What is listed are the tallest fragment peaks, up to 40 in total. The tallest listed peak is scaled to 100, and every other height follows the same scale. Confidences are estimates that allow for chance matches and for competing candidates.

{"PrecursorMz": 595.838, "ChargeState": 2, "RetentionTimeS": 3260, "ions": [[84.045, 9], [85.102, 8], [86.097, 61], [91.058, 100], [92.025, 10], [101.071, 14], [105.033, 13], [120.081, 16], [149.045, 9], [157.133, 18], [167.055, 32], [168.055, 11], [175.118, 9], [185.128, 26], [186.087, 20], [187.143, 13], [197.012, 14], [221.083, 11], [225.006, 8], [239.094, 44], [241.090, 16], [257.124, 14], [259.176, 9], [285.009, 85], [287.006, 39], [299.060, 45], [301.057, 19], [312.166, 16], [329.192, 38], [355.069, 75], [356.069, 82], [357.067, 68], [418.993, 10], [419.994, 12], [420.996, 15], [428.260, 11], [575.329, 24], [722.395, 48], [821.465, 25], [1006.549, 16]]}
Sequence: LAGQVFFVPGR [confident]
Mods: none | Elemental formula: C57H87N15O13 | Explained intensity: 31% | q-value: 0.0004 | From protein: Hyaluronan and proteoglycan link protein 2 (HAPLN2, Q9GZV7) | Residues: 245-255 | Neutral mass: 1189.661 Da
Peak annotations: imm(Q-NH3) (84.045), imm(L/I) (86.097), imm(Q) (101.071), imm(F) (120.081), a2 (157.133), y1 (175.118), b2 (185.128), int. AGQ (257.124), y3-NH3 (312.166), y3 (329.192), y4 (428.260), y5 (575.329), y6 (722.395), y7 (821.465), y9 (1006.549)

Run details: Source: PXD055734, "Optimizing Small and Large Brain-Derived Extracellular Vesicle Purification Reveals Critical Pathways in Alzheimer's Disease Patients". The biological source of the sample is Homo sapiens. Sample conditions: material: brain-derived extracellular vesicles (prefrontal cortex, post-mortem); clinical group: Alzheimer's disease; extract: enriched-small extracellular vesicles; brain dissociation enzyme: papain. Digestion: trypsin. Note that the data were acquired on Q Exactive with HCD fragmentation.